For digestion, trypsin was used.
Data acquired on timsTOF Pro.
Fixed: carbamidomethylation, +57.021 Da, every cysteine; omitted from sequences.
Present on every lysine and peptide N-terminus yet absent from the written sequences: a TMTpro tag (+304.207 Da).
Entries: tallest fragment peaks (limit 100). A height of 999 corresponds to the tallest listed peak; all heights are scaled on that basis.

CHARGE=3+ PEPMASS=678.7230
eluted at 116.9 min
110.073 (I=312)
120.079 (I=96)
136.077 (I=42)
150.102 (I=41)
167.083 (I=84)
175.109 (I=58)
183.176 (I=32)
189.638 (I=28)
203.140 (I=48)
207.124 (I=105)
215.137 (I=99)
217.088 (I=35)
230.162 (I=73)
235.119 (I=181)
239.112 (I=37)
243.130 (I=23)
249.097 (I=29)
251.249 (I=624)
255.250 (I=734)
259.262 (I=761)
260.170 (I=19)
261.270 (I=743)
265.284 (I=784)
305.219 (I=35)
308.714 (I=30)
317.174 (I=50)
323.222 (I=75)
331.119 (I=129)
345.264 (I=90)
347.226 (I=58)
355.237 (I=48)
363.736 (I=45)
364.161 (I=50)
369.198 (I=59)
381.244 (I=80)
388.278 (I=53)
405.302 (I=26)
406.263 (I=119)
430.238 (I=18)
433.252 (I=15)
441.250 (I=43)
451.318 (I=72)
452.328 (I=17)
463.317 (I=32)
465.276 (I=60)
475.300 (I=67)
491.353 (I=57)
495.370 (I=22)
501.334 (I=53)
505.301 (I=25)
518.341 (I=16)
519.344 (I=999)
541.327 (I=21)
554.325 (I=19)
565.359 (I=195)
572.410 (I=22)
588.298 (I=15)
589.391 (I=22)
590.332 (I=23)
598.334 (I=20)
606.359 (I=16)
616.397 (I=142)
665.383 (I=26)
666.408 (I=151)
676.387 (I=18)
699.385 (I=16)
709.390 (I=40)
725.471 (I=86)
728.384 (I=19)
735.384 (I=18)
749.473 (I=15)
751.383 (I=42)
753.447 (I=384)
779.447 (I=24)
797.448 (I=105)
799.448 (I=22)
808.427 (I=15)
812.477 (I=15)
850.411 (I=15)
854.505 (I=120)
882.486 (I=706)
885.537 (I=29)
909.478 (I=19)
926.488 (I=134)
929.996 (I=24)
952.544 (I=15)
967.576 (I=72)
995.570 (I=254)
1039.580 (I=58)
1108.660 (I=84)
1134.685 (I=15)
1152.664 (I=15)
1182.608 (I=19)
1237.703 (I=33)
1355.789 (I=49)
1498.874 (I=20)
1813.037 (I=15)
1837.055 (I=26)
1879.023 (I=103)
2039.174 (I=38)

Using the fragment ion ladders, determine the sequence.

The precursor sits at m/z 678.7230 with charge 3+, so the neutral mass is 2033.147 Da.

y series, C-terminal end first, starting from the mass of water plus a proton (19.018):
y1 451.318: +432.300 = K(+304.21)
y2 565.359: +114.041 = N
y3 666.408: +101.049 = T
y4 797.448: +131.040 = M
y5 926.488: +129.040 = E
y6 1039.580: +113.092 = L/I
y7 1152.664: +113.084 = L/I
From the last y ion to the whole peptide (MH+): 881.49 = unidentified residues

b ions, from the N-terminus, starting at a proton (1.007):
b1 406.263: +405.256 = T with the terminal +304.21
b2 519.344: +113.081 = L/I
b3 616.397: +97.053 = P
b4 753.447: +137.050 = H
b5 882.486: +129.039 = E
b6 995.570: +113.084 = L/I
b7 1108.660: +113.090 = L/I
b8 1237.703: +129.043 = E

The matching sequence is TLPHEILEMTNK, which has a calculated mass of 2033.148 Da. Note that the steps do not separate L from I.

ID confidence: very strong, 99%
Peak labels:
m/z 110.073: immonium H
m/z 364.161: PHE internal
m/z 406.263: b1
m/z 451.318: y1
m/z 491.353: a2
m/z 501.334: b2-H2O
m/z 519.344: b2
m/z 565.359: y2
m/z 616.397: b3
m/z 666.408: y3
m/z 753.447: b4
m/z 779.447: y4-H2O
m/z 797.448: y4
m/z 854.505: a5
m/z 882.486: b5
m/z 909.478: y5-NH3
m/z 926.488: y5
m/z 995.570: b6
m/z 1039.580: y6
m/z 1108.660: b7
m/z 1152.664: y7
m/z 1237.703: b8